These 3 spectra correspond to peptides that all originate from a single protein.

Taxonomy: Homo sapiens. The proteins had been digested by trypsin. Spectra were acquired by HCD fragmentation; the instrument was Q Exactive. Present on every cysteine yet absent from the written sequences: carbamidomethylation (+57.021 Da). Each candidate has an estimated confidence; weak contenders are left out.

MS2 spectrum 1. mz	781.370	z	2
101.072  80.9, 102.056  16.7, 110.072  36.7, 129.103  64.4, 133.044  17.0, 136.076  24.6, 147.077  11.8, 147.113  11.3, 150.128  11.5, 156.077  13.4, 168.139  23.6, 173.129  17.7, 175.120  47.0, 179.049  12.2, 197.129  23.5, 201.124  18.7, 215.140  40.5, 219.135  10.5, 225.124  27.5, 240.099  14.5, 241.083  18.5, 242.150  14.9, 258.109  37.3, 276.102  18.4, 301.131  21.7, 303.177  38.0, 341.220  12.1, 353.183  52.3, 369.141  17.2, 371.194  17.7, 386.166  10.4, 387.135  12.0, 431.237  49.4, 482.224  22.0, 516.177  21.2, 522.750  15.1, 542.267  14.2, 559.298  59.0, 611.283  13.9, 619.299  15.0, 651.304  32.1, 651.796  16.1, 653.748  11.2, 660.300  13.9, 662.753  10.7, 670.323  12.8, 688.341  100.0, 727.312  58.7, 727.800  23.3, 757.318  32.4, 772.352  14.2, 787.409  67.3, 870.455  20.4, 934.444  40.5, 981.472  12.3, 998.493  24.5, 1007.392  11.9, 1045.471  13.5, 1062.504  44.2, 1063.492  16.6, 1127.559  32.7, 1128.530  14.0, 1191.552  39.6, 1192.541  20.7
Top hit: ELQEQM[Oxidation]VEQQQR (very high)
Labelled peaks:
- imm Q, 101.072
- a1, 102.056
- y1, 175.120
- a2, 215.140
- b2-18, 225.124
- QE-18 internal, 240.099
- LQ internal, 242.150
- QE internal, 258.109
- QM[Oxidation] internal, 276.102
- y2, 303.177
- b3-18, 353.183
- b3, 371.194
- QEQ internal, 386.166
- y3, 431.237
- b4-18, 482.224
- y8-18^2+, 522.750
- y4-17, 542.267
- y4, 559.298
- y10-18^2+, 651.304
- y10-17^2+, 651.796
- y10^2+, 660.300
- y5-18, 670.323
- y5, 688.341
- b6-18, 757.318
- y6, 787.409
- y7, 934.444
- y8-17, 1045.471
- y8, 1062.504
- y9, 1191.552

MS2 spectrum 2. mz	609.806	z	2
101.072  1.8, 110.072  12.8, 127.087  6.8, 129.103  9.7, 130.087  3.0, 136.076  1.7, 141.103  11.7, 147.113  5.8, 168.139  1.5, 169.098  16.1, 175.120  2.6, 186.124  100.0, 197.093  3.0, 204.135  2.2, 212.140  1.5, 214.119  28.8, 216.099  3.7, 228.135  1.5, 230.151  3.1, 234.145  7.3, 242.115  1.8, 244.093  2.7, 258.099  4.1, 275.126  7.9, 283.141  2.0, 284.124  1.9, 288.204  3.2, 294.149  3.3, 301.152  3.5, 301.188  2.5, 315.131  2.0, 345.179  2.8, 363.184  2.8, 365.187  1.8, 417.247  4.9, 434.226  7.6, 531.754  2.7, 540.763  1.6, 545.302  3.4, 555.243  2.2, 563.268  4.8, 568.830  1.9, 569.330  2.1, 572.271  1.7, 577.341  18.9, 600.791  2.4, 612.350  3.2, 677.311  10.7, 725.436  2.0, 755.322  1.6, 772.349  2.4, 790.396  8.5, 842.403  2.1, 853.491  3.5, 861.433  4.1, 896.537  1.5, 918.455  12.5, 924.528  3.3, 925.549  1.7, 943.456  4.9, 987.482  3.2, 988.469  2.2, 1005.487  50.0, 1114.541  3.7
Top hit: NVSGALNEAESK (very high)
Labelled peaks:
- y1-18, 129.103
- y1-17, 130.087
- y1, 147.113
- a2, 186.124
- b2-17, 197.093
- b2, 214.119
- SGA internal, 216.099
- LN internal, 228.135
- y2, 234.145
- NE internal, 244.093
- b3-18, 283.141
- b3-17, 284.124
- b3, 301.152
- NEA internal, 315.131
- y3-18, 345.179
- y4, 434.226
- y5, 563.268
- y6, 677.311
- y7, 790.396
- y8, 861.433
- y9, 918.455
- y10-18, 987.482
- y10-17, 988.469
- y10, 1005.487

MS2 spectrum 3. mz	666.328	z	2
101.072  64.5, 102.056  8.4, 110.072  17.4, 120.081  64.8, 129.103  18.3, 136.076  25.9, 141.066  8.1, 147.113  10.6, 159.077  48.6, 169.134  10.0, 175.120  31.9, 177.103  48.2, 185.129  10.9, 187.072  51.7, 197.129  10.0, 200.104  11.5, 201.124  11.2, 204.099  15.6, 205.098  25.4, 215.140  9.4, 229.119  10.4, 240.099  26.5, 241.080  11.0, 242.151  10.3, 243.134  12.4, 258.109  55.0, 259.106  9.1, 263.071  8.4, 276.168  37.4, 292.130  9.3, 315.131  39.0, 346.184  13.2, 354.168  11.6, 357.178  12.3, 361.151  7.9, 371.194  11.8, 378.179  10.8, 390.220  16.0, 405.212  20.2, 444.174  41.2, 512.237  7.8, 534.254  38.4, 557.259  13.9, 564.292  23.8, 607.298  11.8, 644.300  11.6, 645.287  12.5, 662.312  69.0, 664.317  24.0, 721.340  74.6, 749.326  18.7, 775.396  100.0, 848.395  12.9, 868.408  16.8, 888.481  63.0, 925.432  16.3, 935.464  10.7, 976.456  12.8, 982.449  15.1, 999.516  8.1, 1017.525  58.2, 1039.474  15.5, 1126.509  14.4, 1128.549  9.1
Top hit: DAQELLQEETR (very high)
Labelled peaks:
- imm Q, 101.072
- imm E, 102.056
- a2, 159.077
- y1, 175.120
- b2, 187.072
- AQ internal, 200.104
- EL-28 internal, 215.140
- QE-18 internal, 240.099
- LQ internal, 242.151
- EL internal, 243.134
- QE internal, 258.109
- y2, 276.168
- b3, 315.131
- QEL internal, 371.194
- y3, 405.212
- b4, 444.174
- y4, 534.254
- b5, 557.259
- y9-18^2+, 564.292
- y5-18, 644.300
- y5-17, 645.287
- y5, 662.312
- y6, 775.396
- y7, 888.481
- y8-18, 999.516
- y8, 1017.525
- y9-17, 1128.549

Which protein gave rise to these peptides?
Myosin-14 (MYH14, Q7Z406).